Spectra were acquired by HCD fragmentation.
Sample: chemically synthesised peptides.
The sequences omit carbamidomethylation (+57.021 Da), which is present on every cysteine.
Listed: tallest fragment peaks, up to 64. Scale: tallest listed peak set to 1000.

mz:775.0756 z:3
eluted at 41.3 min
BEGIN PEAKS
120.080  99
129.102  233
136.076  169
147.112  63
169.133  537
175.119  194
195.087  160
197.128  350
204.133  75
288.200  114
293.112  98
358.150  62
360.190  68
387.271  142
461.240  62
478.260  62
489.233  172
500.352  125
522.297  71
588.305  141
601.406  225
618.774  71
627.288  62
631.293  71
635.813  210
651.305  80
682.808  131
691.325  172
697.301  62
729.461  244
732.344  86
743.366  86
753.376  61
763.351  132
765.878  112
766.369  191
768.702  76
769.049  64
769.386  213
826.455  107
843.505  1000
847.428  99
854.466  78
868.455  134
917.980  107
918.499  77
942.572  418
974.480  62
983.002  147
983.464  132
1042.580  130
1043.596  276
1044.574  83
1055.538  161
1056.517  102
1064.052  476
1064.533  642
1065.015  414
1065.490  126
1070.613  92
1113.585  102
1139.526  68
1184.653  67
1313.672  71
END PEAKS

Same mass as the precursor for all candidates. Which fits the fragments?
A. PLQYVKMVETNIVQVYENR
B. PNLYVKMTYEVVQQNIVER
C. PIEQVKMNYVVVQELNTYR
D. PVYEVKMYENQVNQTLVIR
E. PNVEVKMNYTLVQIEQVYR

(D)
Per candidate, the matched b and y ions number 2 for A, 4 for B, 3 for C, 22 for D and 2 for E.

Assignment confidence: confident, 99%
Explained peaks:
- y1, 175.12
- y2, 288.20
- y3, 387.27
- y4, 500.35
- y5, 601.41
- y6, 729.46
- y7, 843.51
- y8, 942.57
- y9, 1070.61
- y10, 1184.65
- y14²⁺, 868.46
- y15²⁺, 917.98
- y17²⁺, 1064.05
- y18²⁺, 1113.59
- b2, 197.13
- b3, 360.19
- b4, 489.23
- b5, 588.31
- b7, 847.43
- b9, 1139.53
- b10²⁺, 627.29
- b11²⁺, 691.33
- y17-NH3²⁺, 1055.54
- b10-NH3²⁺, 618.77
- b11-NH3²⁺, 682.81
- b12-NH3²⁺, 732.34
- a2, 169.13
- a4, 461.24
- precursor-NH3³⁺, 769.39
- int. YE, 293.11
- immonium Y, 136.08